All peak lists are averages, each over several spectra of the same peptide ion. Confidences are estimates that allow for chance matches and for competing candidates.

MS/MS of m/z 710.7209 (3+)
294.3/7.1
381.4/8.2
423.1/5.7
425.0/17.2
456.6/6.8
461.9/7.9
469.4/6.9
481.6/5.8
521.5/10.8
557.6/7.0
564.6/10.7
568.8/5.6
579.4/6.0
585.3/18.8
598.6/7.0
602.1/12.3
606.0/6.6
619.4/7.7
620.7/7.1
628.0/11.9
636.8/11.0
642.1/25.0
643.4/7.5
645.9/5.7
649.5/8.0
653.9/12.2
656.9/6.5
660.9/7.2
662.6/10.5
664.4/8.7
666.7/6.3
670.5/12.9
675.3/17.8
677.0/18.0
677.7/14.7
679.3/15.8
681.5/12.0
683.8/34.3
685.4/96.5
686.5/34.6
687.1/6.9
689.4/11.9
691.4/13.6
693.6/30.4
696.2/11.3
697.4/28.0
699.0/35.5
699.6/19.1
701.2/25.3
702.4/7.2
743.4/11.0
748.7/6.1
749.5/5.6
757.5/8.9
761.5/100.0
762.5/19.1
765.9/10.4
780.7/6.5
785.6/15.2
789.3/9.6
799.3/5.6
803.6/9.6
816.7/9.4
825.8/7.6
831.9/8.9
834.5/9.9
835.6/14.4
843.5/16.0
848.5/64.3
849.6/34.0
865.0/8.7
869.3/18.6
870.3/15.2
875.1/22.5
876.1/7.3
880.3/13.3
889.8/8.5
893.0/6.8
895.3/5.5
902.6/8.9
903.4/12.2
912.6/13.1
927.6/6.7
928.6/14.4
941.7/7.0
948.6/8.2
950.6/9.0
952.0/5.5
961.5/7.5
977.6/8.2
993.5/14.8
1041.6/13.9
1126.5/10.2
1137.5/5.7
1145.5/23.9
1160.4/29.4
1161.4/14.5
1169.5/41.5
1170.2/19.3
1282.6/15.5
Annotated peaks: y5 (664.4), y6 +P (761.5), y6++ (381.4), y7 +S (848.5), y7++ (425.0), y8 +I (961.5), y11++ +YEQ (691.4), b8 (912.6), b9 +E (1041.6), b9++ (521.5), b10 +Q (1169.5), b10++ (585.3), b11 +I (1282.6), b11++ (642.1), b12++ +S (685.4), b16++ (928.6), y6-H2O (743.4), y6 iso1 (762.5), y7 iso1 (849.6)
Interpretation: LPVPLNDYEQISPYLLQK
How sure: 90%
Not ruled out: none close
Intensity explained: 36%
Bond coverage: 8 of 17
Protein match: Small ribosomal subunit protein L51-b (mug178, O43006)
Residues: 96-113
Species: Schizosaccharomyces pombe
Order not shown by the fragments: L1-D7, Y14-L16, Q17-K18

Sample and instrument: Material from Schizosaccharomyces pombe was analysed. Note that fragmentation was by CID. Low-resolution MS/MS; allow 0.5 m/z on fragment masses.